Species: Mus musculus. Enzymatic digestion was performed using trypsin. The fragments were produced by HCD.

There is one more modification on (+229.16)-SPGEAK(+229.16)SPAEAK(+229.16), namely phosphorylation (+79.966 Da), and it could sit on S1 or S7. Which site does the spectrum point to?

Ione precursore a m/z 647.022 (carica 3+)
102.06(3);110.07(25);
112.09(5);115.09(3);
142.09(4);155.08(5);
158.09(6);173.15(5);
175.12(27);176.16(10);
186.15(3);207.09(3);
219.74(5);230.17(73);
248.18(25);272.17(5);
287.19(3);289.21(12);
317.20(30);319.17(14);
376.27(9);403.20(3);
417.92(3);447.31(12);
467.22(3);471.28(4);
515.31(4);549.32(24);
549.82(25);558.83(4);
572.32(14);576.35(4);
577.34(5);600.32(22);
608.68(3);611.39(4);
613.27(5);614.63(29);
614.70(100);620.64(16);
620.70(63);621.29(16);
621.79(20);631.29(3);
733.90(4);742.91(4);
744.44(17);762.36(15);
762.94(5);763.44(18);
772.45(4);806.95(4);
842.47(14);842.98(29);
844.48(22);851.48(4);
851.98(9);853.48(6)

S7 is the modified position, so the peptide reads (+229.16)-SPGEAK(+229.16)S(+79.97)PAEAK(+229.16). Modification at S7 explains b1 at 317.20, b3 at 471.28 and b4 at 600.32; modification at S1 does not.

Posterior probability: 99%
Matched peaks: 102.06 is E immonium | 230.17 is tag ion | 289.21 is a1 | 317.20 is b1 | 376.27 is y1 | 447.31 is y2 | 471.28 is b3 | 549.32 is b7-H3PO4²⁺ | 549.82 is b7-H3PO4²⁺ 13C | 572.32 is a4 | 576.35 is y3 | 600.32 is b4 | 744.44 is y5 | 762.94 is y11-H3PO4²⁺